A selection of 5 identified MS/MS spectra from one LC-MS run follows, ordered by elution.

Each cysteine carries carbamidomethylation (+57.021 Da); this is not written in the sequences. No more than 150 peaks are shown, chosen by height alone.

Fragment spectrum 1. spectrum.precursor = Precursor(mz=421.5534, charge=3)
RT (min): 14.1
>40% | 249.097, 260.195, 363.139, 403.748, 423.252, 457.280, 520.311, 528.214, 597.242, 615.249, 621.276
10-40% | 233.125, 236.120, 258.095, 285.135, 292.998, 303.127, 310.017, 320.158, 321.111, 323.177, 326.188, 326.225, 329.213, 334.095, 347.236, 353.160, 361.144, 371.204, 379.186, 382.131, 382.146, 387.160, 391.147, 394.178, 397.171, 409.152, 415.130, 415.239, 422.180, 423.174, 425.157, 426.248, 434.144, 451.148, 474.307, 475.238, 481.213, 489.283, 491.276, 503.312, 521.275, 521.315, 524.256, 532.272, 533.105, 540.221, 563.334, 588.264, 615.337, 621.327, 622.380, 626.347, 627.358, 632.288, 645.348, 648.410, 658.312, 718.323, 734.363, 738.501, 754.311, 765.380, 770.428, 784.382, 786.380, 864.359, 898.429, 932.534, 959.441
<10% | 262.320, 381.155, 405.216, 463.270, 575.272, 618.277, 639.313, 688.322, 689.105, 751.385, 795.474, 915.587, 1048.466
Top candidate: SDQHFKPYLK
Probability correct: 0.98
Fragment assignments:
260.195: y2
303.127: a3
423.252: y3
451.148: b4-NH3
520.311: y4
521.315: y4 M+1
597.242: b5-H2O
615.249: b5
648.410: y5
795.474: y6
932.534: y7

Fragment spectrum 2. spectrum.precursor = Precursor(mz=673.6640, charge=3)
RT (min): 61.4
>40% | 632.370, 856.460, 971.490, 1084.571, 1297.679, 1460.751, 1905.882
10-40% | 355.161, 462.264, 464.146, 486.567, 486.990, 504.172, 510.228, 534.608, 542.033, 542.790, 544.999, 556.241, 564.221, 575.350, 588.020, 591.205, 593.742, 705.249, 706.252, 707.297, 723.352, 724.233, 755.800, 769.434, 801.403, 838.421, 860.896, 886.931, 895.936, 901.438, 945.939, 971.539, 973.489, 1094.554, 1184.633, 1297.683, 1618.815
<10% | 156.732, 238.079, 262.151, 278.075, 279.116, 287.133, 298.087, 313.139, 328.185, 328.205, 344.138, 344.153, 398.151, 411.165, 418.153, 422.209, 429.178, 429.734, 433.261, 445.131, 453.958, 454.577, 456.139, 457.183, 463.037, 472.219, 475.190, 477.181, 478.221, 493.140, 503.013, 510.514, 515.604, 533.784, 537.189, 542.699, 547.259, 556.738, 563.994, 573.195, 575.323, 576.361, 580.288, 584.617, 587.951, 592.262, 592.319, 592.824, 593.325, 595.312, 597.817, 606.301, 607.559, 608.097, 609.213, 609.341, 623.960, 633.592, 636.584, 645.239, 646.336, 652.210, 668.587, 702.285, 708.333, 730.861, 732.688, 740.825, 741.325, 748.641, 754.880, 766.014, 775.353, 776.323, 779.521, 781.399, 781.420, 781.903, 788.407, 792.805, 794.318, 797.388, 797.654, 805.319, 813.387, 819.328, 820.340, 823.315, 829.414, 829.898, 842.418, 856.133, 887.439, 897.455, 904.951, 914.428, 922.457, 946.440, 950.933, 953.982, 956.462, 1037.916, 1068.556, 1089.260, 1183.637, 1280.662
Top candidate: IDDGGTYNVLDSHGLSISR
Probability correct: 0.99
Fragment assignments:
262.151: y2
328.185: internal VLD
462.264: y4
533.784: y10-H2O^2
542.790: y10^2
575.350: y5
592.319: y11^2
592.824: y11^2 M+1
593.325: y11^2 M+2
632.370: y6
769.434: y7
781.399: y14^2
781.903: y14^2 M+1
801.403: y15-NH3^2
829.414: y16-H2O^2
829.898: y16-NH3^2
838.421: y16^2
856.460: y8
886.931: y17-H2O^2
887.439: y17-H2O^2 M+1
895.936: y17^2
914.428: b18-NH3^2
971.490: y9
1084.571: y10
1183.637: y11
1280.662: y12-NH3
1297.683: y12
1460.751: y13
1618.815: y15
1905.882: y18

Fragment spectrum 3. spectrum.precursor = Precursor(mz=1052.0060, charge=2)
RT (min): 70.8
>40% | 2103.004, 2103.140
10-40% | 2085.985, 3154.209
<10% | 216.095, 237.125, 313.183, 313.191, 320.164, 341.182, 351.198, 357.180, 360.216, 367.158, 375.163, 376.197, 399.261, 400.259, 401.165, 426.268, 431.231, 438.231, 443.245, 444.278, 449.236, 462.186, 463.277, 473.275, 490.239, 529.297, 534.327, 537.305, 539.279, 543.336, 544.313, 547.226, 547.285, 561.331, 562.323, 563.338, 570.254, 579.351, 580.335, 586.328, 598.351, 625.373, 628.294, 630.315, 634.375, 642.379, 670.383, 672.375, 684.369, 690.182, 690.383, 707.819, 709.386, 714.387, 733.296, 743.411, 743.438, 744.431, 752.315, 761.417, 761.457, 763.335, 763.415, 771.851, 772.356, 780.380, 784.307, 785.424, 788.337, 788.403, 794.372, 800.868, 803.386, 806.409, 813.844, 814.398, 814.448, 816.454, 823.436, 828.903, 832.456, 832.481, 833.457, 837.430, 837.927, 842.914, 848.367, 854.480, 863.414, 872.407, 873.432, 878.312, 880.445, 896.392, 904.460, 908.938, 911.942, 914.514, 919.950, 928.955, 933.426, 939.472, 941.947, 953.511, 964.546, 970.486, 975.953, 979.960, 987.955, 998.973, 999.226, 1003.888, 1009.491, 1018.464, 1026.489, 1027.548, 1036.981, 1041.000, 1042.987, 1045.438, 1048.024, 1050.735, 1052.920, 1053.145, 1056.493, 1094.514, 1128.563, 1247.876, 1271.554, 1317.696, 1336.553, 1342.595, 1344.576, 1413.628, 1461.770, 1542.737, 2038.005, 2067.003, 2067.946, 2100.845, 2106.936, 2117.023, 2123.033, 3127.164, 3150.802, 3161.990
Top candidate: YTLAIQAADM(+15.99)EGNGLTSFGK
Probability correct: 0.90
Fragment assignments:
237.125: a2
351.198: y3
431.231: b4-H2O
438.231: y4
449.236: b4
534.327: a5
539.279: y5
544.313: b5-H2O
562.323: b5
570.254: y11-NH3^2
672.375: b6-H2O
690.383: b6
709.386: y7
743.411: b7-H2O
761.417: b7
806.409: y8-NH3
814.448: b8-H2O
823.436: y8
832.456: b8
863.414: y17^2
880.445: y9
919.950: y18^2
970.486: y19^2
1009.491: y10
1042.987: p-H2O^2
1094.514: b10
1271.554: y12
1342.595: y13
1413.628: y14
2103.004: p

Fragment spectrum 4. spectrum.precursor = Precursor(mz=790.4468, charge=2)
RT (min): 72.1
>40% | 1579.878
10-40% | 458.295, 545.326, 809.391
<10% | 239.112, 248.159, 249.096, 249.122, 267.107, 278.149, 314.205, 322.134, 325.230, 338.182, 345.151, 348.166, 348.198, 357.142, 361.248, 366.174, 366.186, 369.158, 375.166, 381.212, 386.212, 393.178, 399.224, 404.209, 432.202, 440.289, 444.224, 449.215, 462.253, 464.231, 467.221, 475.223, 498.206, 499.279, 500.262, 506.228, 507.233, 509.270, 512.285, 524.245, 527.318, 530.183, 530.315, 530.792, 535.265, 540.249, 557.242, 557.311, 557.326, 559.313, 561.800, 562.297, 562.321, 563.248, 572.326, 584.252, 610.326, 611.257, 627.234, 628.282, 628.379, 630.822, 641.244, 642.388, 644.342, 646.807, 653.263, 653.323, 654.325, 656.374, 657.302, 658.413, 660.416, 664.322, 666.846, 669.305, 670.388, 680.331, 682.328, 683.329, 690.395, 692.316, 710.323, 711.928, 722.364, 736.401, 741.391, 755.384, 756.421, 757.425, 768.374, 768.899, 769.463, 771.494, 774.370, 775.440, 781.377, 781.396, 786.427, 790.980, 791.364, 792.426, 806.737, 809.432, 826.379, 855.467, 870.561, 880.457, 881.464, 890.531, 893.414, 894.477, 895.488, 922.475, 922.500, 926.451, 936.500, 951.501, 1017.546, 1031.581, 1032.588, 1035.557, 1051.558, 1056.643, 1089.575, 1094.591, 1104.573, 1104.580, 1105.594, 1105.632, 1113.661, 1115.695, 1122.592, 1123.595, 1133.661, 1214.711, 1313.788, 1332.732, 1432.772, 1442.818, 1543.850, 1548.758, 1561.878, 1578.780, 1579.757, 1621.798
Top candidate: HEVTGWVLISPLTK
Probability correct: 0.99
Fragment assignments:
239.112: a2
248.159: y2
249.096: b2-H2O
267.107: b2
314.205: internal LIS
338.182: a3
348.166: b3-H2O
366.174: b3
399.224: internal SPLT
440.289: y4-H2O
444.224: internal VTGW
449.215: b4-H2O
458.295: y4
467.221: b4
506.228: b5-H2O
507.233: b5-H2O M+1
524.245: b5
527.318: y5-H2O
545.326: y5
561.800: b10^2
562.297: b10^2 M+1
610.326: b11^2
658.413: y6
682.328: a6
683.329: a6 M+1
692.316: b6-H2O
710.323: b6
771.494: y7
781.396: a7
809.391: b7
870.561: y8
894.477: a8
895.488: a8 M+1
922.475: b8
1017.546: b9-H2O
1035.557: b9
1056.643: y9
1094.591: a10
1104.580: b10-H2O
1113.661: y10
1122.592: b10
1123.595: b10 M+1
1214.711: y11
1313.788: y12
1332.732: b12
1442.818: y13
1579.878: p

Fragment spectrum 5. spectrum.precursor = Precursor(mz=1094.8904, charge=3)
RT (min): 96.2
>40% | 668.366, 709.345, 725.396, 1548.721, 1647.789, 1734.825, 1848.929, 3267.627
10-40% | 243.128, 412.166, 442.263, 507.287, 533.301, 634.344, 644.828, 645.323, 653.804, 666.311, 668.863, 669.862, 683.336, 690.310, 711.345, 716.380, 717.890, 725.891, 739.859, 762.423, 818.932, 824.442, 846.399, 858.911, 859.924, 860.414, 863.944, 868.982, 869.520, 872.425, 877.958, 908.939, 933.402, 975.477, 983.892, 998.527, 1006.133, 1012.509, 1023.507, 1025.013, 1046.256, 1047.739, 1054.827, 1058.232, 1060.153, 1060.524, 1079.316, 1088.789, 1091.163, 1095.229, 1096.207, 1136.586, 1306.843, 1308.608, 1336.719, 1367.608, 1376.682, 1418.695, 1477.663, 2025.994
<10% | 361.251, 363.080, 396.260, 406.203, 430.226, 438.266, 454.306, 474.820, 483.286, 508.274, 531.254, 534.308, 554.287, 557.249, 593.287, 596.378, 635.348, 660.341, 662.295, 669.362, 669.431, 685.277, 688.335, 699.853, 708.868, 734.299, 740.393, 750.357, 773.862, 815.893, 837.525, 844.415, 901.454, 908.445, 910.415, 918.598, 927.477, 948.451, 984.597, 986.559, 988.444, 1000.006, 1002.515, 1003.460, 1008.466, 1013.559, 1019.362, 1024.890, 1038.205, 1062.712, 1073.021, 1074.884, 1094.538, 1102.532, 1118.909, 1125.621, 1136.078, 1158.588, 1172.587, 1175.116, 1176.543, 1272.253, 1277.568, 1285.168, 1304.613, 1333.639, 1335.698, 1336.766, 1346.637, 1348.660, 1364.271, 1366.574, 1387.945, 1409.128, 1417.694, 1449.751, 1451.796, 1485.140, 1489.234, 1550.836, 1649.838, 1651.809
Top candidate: AVTGPQEYTLDLEMVSVNPLLSYQTSSALR
Probability correct: 0.90
Fragment assignments:
533.301: y5
534.308: y5 M+1
554.287: b6
634.344: y6
635.348: y6 M+1
666.311: b7-NH3
668.366: y12^2
668.863: y12^2 M+1
669.362: y12^2 M+2
683.336: b7
716.380: y13-H2O^2
725.396: y13^2
762.423: y7
846.399: b8
908.445: y8-NH3
1012.509: y9
1060.524: b10
1417.694: b13
1418.695: b13 M+1
1449.751: y13
1548.721: b14
1647.789: b15
1734.825: b16
1848.929: y17-NH3

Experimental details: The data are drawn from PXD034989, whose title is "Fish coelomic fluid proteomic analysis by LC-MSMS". Whole fluids stacked on NuPAGE gel and in-gel trypsin digested; HPLC fractions digested in solution. nanoLC on Aurora C18 column with 120 min (fluids) or 40 min (fractions) gradient, timsTOF Pro PASEF DDA. Digestion was done with trypsin. Run on timsTOF Pro.